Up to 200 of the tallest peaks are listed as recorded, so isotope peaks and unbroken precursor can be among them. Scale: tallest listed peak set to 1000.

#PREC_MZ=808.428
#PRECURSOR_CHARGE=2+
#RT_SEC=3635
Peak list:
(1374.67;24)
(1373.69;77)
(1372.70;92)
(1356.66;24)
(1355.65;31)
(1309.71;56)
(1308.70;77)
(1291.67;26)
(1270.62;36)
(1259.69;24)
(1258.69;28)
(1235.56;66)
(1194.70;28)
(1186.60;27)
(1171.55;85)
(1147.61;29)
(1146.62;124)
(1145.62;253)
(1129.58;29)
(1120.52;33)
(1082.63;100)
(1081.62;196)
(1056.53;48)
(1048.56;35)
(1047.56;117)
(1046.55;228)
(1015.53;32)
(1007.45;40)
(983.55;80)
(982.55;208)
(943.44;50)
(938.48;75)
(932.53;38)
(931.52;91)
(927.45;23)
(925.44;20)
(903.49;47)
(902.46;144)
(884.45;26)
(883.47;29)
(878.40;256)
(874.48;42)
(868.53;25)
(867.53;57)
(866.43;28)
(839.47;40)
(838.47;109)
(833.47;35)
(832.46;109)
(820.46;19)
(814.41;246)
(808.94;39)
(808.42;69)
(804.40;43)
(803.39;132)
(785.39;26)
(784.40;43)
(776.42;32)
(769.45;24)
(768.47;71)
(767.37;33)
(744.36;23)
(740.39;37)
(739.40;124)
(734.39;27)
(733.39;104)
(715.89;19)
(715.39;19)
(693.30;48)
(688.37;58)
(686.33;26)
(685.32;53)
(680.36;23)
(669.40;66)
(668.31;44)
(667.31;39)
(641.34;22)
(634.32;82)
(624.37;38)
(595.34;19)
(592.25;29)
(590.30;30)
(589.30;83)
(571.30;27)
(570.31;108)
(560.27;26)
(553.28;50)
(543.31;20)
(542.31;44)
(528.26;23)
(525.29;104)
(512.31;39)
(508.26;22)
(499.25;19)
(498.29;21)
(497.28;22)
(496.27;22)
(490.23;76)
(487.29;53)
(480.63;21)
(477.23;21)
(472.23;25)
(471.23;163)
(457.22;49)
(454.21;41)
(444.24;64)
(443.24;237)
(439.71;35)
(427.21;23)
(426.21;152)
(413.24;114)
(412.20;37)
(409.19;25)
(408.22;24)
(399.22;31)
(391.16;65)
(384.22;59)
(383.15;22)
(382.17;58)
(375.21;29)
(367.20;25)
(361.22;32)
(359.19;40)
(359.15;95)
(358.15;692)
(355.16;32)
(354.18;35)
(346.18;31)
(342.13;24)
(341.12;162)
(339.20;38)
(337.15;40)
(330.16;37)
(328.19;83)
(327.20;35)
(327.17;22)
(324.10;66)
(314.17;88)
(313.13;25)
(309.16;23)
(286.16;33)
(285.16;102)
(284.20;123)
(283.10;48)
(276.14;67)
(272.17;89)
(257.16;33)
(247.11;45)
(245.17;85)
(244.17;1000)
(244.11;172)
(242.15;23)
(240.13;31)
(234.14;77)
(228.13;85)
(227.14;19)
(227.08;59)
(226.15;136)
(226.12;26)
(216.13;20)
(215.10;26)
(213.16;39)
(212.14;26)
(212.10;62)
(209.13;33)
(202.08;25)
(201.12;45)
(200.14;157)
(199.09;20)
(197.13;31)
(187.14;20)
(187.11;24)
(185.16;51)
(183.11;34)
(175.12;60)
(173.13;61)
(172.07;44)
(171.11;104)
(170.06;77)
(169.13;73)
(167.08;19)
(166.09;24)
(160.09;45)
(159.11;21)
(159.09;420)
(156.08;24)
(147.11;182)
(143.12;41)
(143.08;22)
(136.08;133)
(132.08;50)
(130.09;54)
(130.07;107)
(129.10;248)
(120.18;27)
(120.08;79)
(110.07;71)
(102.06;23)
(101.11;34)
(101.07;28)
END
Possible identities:
- WGNIVDVVVM(ox)KDPK	99%
Modifications: oxidation on M10 | Elemental formula: C73H118N18O21S | Monoisotopic mass: 1614.8440 Da | Intensity explained: 56% | Bonds covered: 13 of 13 | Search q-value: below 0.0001 | Species: Drosophila melanogaster | Observed mass: 1614.841 Da
Fragment ions: 244.17 y(2); 358.15 b(3); 159.09 imm. W; 1145.62 y(10); 129.10 y(1)-18; 443.24 a(4); 1046.55 y(9); 982.55 y(9)-64; 1081.62 y(10)-64; 147.11 y(1); 244.11 b(2); 471.23 b(4); 341.12 b(3)-17; 200.14 internal-NI-28; 226.15 y(2)-18; 1146.62 y(10)+i; 1047.56 y(9)+i; 413.24 internal-VDVV; 832.46 y(7); 733.39 y(6); 285.16 internal-GNI; 1082.63 y(10)-64+i; 359.15 b(3)+i; 1372.70 b(12); 931.52 y(8); 314.17 internal-VDV; 228.13 internal-NI; 245.17 y(2)+i; 328.19 internal-IVD; 634.32 y(5); 983.55 y(9)-64+i; 1308.70 b(12)-64; 490.23 internal-VM(ox)KD; 768.47 y(7)-64; 276.14 internal-M(ox)K; 444.24 a(4)+i; 384.22 internal-GNIV; 867.53 y(8)-64; 1309.71 b(12)-64+i; 130.09 y(1)-17; 487.29 y(4); 685.32 b(6); 185.16 internal-IV-28; 553.28 b(5)-17; 247.11 internal-VM(ox); 160.09 imm. W+i; 172.07 internal-GN; 668.31 b(6)-17; 784.40 b(7); 454.21 b(4)-17; 359.19 y(3); 213.16 internal-IV; 932.53 y(8)+i; 330.16 a(3); 833.47 y(7)+i; 1048.56 y(9)+2i; 327.20 internal-NIV; 101.11 imm. K; 767.37 b(7)-17; 1355.65 b(12)-17; 346.18 internal-VVM(ox); 375.21 internal-VM(ox)K; 1129.58 b(10); 883.47 b(8); 866.43 b(8)-17; 215.10 internal-VD; 686.33 b(6)+i; 868.53 y(8)-64+i; 187.11 internal-VD-28; 408.22 y(7)-17(2+); 1356.66 b(12)-17+i; 342.13 b(3)-17+i; 715.39 y(13)(2+); 715.89 y(13)(2+)+i; 227.14 y(2)-17

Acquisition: The biological source of the sample is Drosophila melanogaster. Protease: trypsin. Setup: Q Exactive, HCD.